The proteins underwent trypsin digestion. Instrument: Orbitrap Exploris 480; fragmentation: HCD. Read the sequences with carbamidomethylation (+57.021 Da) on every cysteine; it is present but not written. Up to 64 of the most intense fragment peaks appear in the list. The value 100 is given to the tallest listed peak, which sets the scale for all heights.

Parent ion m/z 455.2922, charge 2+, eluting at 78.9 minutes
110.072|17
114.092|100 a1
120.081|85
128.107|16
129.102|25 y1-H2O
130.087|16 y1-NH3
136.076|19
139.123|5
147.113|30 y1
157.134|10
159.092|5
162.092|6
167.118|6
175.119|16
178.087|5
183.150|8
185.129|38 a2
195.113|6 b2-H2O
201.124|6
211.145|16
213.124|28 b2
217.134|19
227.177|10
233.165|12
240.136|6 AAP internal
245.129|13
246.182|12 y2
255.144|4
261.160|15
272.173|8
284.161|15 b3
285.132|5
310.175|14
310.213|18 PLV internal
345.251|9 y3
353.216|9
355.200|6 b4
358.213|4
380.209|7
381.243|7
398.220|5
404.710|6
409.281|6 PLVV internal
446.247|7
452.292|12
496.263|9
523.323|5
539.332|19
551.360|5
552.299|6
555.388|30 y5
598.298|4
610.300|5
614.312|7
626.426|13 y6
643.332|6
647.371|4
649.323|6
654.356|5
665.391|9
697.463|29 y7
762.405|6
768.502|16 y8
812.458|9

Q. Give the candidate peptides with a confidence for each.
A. [Acetyl]-VAAAPLVVK, probability 85%